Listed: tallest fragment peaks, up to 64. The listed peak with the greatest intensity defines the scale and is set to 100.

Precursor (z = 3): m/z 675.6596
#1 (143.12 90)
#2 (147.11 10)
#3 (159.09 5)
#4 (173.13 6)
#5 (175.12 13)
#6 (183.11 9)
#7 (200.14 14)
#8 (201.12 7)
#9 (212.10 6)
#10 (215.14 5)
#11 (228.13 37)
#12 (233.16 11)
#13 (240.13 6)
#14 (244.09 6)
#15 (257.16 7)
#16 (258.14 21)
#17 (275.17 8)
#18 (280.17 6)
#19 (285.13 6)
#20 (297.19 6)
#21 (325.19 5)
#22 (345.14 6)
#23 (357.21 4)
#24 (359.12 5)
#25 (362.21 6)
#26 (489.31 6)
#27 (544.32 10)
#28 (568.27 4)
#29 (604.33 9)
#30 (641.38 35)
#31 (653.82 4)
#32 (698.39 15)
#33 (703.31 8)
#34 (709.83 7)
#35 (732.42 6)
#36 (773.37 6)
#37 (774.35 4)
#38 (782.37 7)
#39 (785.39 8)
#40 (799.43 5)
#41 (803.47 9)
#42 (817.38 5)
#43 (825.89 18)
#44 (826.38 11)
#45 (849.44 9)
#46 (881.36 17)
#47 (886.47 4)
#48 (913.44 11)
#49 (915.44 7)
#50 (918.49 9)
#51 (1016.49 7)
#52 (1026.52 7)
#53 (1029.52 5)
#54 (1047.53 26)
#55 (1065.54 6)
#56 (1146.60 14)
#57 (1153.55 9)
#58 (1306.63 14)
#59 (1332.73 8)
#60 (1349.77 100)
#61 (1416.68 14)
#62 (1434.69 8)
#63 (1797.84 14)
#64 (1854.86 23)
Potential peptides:
#1 [+57.0215]-LGFSEQC[+57.0215]VEDAKDTIQK	85%
Bonds covered: 15 of 16
Residues whose order the peaks leave open: T14-I15
Annotated peaks: y1 (147.11); y2 (275.17); y4 (489.31); y5 (604.33); y6 (732.42); y7 (803.47); y8 (918.49); y9 (1047.53); y10 (1146.60); y11 (1306.63); y11²⁺ (653.82); y12 (1434.69); y13²⁺ (782.37); y14²⁺ (825.89); y15 (1797.84); y16 (1854.86); b2 (228.13); y2-NH3 (258.14); y9-H2O (1029.52); y12-H2O (1416.68); y13-H2O²⁺ (773.37); y14-NH3²⁺ (817.38); a1 (143.12); a2 (200.14); int. TI (215.14); int. SEQ (345.14)

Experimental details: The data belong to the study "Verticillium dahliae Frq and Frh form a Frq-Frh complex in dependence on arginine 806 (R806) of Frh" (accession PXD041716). Species of origin: Verticillium dahliae JR2. Sample details: strain: JR2; material: mycelium; medium: simulated xylem medium; time: 2 days; extract: GFP pull-down eluate. Digestion enzyme: trypsin. Measurements were performed with Q Exactive HF as the instrument. Note that fragments of known charge are reported as if singly charged.